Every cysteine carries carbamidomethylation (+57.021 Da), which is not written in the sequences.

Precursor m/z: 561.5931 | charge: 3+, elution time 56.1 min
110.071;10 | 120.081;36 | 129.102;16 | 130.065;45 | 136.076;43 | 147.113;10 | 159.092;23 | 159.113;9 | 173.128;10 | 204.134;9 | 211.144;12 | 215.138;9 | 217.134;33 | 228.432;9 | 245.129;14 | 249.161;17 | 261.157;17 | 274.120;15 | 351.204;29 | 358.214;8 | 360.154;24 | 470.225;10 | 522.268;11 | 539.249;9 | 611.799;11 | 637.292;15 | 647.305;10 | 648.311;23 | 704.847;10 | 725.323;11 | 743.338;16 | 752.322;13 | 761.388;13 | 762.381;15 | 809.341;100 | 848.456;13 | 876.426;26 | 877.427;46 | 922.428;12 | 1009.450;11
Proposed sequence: LTDASWSIGDDNFNK [secure]
Elemental formula: C73H107N19O27
Calculated monoisotopic mass: 1681.7584 Da
Intensity explained: 39%
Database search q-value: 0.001
Taxon: Rattus norvegicus
Peak annotations: 120.081 imm F, 129.102 y1-H2O, 147.113 y1, 159.092 imm W, 215.138 b2, 261.157 y2, 470.225 b5-H2O, 522.268 y4, 637.292 y5, 743.338 b7-H2O, 752.322 y6, 809.341 y7, 922.428 y8, 1009.450 y9

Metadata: The sample derives from Rattus norvegicus. Experimental condition: material: decellularized polycaprolactone fiber reinforced biotube. The digestion used trypsin. The measurements used Orbitrap Fusion as the mass spectrometer and HCD for fragmentation.